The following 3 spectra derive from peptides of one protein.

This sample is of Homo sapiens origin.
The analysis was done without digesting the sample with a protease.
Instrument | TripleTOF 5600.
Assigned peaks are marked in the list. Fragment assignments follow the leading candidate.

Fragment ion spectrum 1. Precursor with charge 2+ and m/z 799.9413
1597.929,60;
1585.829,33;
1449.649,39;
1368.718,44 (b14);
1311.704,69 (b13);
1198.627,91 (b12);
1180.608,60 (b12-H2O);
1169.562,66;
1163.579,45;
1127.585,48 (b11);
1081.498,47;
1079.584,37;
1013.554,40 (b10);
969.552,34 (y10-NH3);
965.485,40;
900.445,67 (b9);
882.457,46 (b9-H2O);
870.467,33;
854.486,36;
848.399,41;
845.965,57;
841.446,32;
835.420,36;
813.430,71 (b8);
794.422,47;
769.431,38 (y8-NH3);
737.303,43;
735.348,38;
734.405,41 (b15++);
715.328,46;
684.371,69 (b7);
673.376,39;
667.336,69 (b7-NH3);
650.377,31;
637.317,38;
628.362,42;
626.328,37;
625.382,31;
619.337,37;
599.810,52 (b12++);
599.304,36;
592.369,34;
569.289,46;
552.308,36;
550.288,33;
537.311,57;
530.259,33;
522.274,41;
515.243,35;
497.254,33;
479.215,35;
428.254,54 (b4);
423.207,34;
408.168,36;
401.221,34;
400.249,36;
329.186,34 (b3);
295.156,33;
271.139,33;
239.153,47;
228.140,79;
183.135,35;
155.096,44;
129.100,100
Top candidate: AEKVANAESLNAIGVL
Estimated probability: 99%
Other possibilities: none

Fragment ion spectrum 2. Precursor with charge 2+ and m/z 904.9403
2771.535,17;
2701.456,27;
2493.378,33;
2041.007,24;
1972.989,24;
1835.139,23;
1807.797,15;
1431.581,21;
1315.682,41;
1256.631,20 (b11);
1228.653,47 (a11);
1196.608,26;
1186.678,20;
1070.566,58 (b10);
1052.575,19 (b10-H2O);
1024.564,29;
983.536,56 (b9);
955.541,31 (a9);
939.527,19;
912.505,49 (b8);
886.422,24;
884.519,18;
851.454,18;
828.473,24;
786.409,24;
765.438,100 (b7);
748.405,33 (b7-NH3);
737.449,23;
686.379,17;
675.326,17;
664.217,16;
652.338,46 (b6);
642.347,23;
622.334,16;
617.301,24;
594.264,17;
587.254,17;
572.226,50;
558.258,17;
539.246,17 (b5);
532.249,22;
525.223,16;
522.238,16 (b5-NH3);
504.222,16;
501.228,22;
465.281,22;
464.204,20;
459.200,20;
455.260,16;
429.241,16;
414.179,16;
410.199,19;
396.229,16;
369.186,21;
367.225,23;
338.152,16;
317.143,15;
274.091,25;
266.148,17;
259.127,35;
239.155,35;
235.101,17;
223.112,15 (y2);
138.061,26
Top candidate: (-17.03)-QPSRSIIFASWSAGDFG
Estimated probability: 99%
Other possibilities: none

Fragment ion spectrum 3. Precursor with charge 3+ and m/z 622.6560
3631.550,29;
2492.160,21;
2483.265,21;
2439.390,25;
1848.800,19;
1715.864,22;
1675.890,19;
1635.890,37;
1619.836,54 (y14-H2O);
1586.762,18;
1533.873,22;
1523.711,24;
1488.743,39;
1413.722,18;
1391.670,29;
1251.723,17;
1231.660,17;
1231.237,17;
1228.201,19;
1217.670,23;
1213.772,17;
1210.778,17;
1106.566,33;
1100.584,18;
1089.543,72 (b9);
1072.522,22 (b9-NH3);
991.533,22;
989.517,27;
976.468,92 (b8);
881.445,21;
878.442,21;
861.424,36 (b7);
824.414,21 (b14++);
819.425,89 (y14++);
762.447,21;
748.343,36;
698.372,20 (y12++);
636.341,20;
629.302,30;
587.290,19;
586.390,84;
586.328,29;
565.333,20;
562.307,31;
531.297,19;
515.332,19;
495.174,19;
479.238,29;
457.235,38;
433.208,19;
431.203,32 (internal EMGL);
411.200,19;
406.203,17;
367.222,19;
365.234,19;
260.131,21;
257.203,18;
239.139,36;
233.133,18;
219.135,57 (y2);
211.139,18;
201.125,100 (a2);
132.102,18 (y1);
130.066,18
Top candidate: DLNQYRADIKEMGLSL
Estimated probability: 99%
Other possibilities: none

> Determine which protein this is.
Transferrin receptor protein 1 (TFRC, P02786).

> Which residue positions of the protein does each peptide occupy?
AEKVANAESLNAIGVL (265-280), QPSRSIIFASWSAGDFG (443-459), DLNQYRADIKEMGLSL (624-639).

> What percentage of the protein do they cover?
covered=49; length=760 residues; coverage=6%